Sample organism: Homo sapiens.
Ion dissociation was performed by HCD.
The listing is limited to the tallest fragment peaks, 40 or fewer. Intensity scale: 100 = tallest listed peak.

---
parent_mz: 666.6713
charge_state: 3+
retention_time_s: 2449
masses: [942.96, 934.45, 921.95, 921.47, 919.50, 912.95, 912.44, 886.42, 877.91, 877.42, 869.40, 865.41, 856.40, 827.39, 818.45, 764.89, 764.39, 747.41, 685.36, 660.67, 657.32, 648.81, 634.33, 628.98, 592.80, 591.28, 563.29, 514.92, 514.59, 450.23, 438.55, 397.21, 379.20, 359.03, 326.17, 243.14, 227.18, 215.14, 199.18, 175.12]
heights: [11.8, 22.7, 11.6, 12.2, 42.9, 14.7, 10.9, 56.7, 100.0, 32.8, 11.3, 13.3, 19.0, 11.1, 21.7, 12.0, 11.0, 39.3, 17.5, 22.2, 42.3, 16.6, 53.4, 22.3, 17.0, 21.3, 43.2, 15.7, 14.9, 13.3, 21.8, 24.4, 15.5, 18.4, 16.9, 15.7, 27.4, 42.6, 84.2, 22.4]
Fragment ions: {"175.12": "y1", "450.23": "y6++", "592.80": "y8++", "657.32": "y9++", "886.42": "y13++", "591.28": "y13+++", "942.96": "y14++", "628.98": "y14+++", "227.18": "b2", "912.44": "b14++", "648.81": "y9-NH3++", "827.39": "y12-NH3++", "877.42": "y13-H2O++", "877.91": "y13-NH3++", "934.45": "y14-NH3++", "199.18": "a2", "660.67": "prec-H2O+++", "215.14": "int(IT)", "243.14": "int(EL)", "912.95": "b14++ iso1"}
Peptide matches:
1. IITELDEREREEFYR (0.90)
Molecular formula: C87H136N24O30
Theoretical neutral mass: 1996.9854 Da
Precursor error: +3.3 ppm
Matched intensity: 58%
Protein: V-type proton ATPase subunit D (ATP6V1D, Q9Y5K8)
Location: 187-201
Organism: Homo sapiens
Measured neutral mass: 1996.992 Da
Residues whose order the peaks leave open: T3-D6, R8-E9, R10-Y14